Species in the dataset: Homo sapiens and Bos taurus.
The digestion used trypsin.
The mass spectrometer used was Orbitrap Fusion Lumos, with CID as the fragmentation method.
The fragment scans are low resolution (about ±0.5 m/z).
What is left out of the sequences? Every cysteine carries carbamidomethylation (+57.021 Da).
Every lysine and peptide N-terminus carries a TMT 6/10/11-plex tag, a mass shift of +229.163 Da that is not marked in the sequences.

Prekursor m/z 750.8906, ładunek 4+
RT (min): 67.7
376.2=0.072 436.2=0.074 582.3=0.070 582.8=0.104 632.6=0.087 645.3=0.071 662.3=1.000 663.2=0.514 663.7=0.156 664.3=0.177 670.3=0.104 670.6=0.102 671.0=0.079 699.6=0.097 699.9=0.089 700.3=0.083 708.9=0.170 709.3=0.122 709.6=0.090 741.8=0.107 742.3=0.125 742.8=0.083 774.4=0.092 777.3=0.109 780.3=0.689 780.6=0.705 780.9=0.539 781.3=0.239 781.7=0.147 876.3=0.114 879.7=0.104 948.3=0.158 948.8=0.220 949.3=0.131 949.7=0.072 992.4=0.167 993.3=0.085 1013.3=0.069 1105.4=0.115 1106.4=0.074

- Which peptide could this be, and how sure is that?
  GAFASLSELHCDKLHVDPENFR [near certain]

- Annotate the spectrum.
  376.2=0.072 [unknown] 436.2=0.074 [y3] 582.3=0.070 [unknown] 582.8=0.104 [unknown] 632.6=0.087 [y13+++] 645.3=0.071 [unknown] 662.3=1.000 [y5] 663.2=0.514 [unknown] 663.7=0.156 [unknown] 664.3=0.177 [unknown] 670.3=0.104 [y14+++] 670.6=0.102 [unknown] 671.0=0.079 [unknown] 699.6=0.097 [unknown] 699.9=0.089 [unknown] 700.3=0.083 [unknown] 708.9=0.170 [unknown] 709.3=0.122 [b15+++] 709.6=0.090 [unknown] 741.8=0.107 [unknown] 742.3=0.125 [unknown] 742.8=0.083 [unknown] 774.4=0.092 [unknown] 777.3=0.109 [y6] 780.3=0.689 [y17+++ or b17+++] 780.6=0.705 [unknown] 780.9=0.539 [unknown] 781.3=0.239 [unknown] 781.7=0.147 [unknown] 876.3=0.114 [y7] 879.7=0.104 [y12++] 948.3=0.158 [unknown] 948.8=0.220 [y13++] 949.3=0.131 [unknown] 949.7=0.072 [unknown] 992.4=0.167 [b8] 993.3=0.085 [b8 13C] 1013.3=0.069 [y8] 1105.4=0.115 [b9] 1106.4=0.074 [b9 13C]